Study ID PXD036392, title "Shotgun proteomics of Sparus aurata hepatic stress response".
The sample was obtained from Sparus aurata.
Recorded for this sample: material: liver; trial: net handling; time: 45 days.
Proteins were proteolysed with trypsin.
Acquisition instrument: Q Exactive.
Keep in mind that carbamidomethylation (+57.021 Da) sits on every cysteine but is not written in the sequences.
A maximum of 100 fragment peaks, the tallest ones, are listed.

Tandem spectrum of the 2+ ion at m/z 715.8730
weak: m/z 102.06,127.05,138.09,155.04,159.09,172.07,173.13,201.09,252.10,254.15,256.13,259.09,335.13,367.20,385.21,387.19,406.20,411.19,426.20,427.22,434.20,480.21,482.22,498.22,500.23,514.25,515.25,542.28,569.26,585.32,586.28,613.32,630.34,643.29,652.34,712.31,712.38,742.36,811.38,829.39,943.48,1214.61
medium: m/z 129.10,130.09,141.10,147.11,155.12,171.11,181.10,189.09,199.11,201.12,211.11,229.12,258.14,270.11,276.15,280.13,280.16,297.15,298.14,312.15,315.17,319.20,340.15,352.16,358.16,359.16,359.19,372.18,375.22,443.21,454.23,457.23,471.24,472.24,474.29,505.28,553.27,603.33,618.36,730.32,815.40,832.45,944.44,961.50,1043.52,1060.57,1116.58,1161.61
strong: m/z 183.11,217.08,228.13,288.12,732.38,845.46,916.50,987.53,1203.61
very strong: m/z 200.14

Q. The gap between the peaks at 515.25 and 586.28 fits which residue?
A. Observed 71.03, residue mass 71.04, matched to alanine (A).

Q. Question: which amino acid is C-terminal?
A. Lysine [K].

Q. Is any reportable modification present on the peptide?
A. No, nothing to report.

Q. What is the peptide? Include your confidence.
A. NLSEAAIEEVVEK [almost certain, 99%]

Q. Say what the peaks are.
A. 102.06 (E immonium); 129.10 (y1-H2O); 130.09 (y1-NH3); 147.11 (y1); 173.13 (internal-LS-CO); 183.11 (internal-LS-H2O); 189.09 (internal-SE-CO); 200.14 (a2); 201.09 (internal-EA); 201.12 (internal-LS); 211.11 (b2-NH3); 217.08 (internal-SE); 228.13 (b2); 229.12 (internal-EV); 258.14 (y2-H2O); 259.09 (internal-EE); 270.11 (internal-SEA-H2O); 276.15 (y2); 288.12 (internal-SEA); 297.15 (b3-H2O); 298.14 (b3-NH3); 315.17 (b3); 340.15 (internal-EEV-H2O); 358.16 (internal-EEV); 359.16 (internal-SEAA); 372.18 (internal-IEE); 375.22 (y3); 385.21 (internal-EAAI); 426.20 (b4-H2O); 443.21 (internal-AIEE); 457.23 (internal-EEVV); 471.24 (internal-IEEV); 474.29 (y4); 498.22 (b5-NH3); 515.25 (b5); 569.26 (b6-NH3); 585.32 (y5-H2O); 586.28 (b6); 603.33 (y5); 732.38 (y6); 811.38 (b8-NH3); 845.46 (y7); 916.50 (y8); 987.53 (y9); 1116.58 (y10); 1203.61 (y11)

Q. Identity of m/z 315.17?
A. You are looking at b3 at m/z 315.17, which corresponds to the first 3 residues (NLS), charge 1+.

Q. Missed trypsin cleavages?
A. None present.

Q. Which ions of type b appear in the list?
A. b2, b3, b5 and b6.